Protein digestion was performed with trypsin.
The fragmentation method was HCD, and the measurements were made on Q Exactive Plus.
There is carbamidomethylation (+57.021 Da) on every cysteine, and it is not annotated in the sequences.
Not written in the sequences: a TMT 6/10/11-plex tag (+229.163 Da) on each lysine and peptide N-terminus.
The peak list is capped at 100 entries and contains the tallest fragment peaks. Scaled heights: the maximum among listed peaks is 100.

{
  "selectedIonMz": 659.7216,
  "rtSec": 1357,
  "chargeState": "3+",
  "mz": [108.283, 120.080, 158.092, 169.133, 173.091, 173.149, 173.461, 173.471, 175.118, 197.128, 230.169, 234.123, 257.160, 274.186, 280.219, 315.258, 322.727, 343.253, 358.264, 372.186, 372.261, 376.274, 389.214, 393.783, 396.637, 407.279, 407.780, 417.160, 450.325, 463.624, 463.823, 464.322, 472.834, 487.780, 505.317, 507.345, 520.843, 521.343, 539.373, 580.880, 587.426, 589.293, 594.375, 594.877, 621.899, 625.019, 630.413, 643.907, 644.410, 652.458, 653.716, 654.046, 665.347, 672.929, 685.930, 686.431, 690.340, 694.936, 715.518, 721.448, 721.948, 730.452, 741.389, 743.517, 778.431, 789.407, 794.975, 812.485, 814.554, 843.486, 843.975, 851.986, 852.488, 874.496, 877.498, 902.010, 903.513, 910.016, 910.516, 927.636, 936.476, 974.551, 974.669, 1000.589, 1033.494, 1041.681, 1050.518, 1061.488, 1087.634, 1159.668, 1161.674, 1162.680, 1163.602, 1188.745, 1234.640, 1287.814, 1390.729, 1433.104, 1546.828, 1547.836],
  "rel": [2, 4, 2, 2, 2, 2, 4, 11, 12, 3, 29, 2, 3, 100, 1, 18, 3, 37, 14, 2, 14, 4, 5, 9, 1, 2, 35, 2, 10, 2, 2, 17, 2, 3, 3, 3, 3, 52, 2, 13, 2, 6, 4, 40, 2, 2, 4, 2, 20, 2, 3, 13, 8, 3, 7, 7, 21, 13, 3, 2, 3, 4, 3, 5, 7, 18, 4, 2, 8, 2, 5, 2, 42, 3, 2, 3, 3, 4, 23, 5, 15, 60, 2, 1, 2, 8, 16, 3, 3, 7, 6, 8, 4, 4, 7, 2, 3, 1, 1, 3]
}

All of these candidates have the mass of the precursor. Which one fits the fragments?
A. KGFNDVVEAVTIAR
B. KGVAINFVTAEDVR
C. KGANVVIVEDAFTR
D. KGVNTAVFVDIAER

The answer is KGVAINFVTAEDVR, option B.

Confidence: very strong
Fragment matches: 120.080 (immonium F); 158.092 (y1-NH3); 173.091 (internal-TA); 175.118 (y1); 230.169 (intact tag); 257.160 (y2-NH3); 274.186 (y2); 322.727 (b2++); 372.186 (y3-NH3); 372.261 (b3++); 389.214 (y3); 407.780 (b4++); 417.160 (internal-TAED); 464.322 (b5++); 521.343 (b6++); 587.426 (b1); 589.293 (y5); 594.877 (b7++); 644.410 (b8++); 653.716 (precursor-H2O+++); 654.046 (precursor-NH3+++); 685.930 (b9-H2O++); 686.431 (b9-H2O++ isotope); 690.340 (y6); 694.936 (b9++); 715.518 (a3); 721.448 (b10-H2O++); 721.948 (b10-H2O++ isotope); 730.452 (b10++); 743.517 (b3); 789.407 (y7); 794.975 (b11++); 814.554 (b4); 843.486 (b12-H2O++); 843.975 (b12-NH3++); 852.488 (b12++); 927.636 (b5); 936.476 (y8); 1033.494 (y9-NH3); 1041.681 (b6); 1050.518 (y9); 1163.602 (y10); 1188.745 (b7); 1234.640 (y11); 1287.814 (b8); 1390.729 (y13)
Likely interfering peptide: IPVICEK [z=2] - 376.274 (y1); 505.317 (y2); 539.373 (b3); 652.458 (b4); 665.347 (y3); 778.431 (y4); 812.485 (b5); 877.498 (y5); 974.551 (y6)